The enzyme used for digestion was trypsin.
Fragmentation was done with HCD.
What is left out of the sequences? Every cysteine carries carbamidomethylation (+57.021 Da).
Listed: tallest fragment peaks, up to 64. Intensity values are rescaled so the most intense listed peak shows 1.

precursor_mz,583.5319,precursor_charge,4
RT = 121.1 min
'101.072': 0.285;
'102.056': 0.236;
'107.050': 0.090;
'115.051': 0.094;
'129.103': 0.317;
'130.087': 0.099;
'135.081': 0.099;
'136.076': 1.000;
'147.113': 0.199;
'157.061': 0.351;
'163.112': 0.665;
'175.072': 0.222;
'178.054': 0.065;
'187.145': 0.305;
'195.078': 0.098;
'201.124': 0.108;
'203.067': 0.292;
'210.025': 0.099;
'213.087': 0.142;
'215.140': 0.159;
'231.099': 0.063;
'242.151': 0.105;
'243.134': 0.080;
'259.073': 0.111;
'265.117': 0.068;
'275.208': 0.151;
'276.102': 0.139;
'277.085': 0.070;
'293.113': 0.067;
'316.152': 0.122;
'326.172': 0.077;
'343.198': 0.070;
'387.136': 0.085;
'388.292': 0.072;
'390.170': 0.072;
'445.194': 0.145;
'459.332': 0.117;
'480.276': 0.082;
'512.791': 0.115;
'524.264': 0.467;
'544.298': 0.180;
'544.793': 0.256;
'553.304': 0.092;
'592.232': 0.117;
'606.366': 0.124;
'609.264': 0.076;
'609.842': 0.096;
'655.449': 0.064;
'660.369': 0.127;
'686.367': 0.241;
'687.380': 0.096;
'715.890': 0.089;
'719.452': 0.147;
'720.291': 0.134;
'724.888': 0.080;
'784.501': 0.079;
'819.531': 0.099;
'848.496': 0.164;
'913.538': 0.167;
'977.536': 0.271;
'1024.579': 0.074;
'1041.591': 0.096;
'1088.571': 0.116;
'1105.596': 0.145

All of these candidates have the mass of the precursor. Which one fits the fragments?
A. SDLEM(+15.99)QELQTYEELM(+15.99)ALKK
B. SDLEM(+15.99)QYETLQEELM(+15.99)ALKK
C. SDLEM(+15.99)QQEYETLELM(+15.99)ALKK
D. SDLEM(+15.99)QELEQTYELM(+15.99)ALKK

The answer is B. Counting the matched b and y ions gives 13 for A, 18 for B, 12 for C and 12 for D.

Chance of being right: 99%
What each peak is: [(101.072, "immonium Q"), (102.056, "immonium E"), (129.103, "y1-H2O"), (130.087, "y1-NH3"), (136.076, "immonium Y"), (147.113, "y1"), (175.072, "a2"), (187.145, "int. TL-CO"), (203.067, "b2"), (213.087, "int. ET-H2O"), (215.140, "int. TL"), (231.099, "int. ET"), (242.151, "int. LQ"), (243.134, "int. LE"), (265.117, "int. YE-CO"), (275.208, "y2"), (276.102, "int. M(+15.99)Q"), (277.085, "int. EM(+15.99)"), (293.113, "int. YE"), (316.152, "b3"), (343.198, "int. TLQ"), (388.292, "y3"), (390.170, "int. LEM(+15.99)"), (445.194, "b4"), (459.332, "y4"), (544.298, "y9-H2O^2+"), (544.793, "y9-NH3^2+"), (553.304, "y9^2+"), (592.232, "b5"), (606.366, "y5"), (609.842, "y10^2+"), (655.449, "y6-CH4SO"), (660.369, "y11^2+"), (715.890, "y12-H2O^2+"), (719.452, "y6"), (720.291, "b6"), (724.888, "y12^2+"), (848.496, "y7"), (913.538, "y8-CH4SO"), (977.536, "y8"), (1041.591, "y9-CH4SO"), (1088.571, "y9-NH3"), (1105.596, "y9")]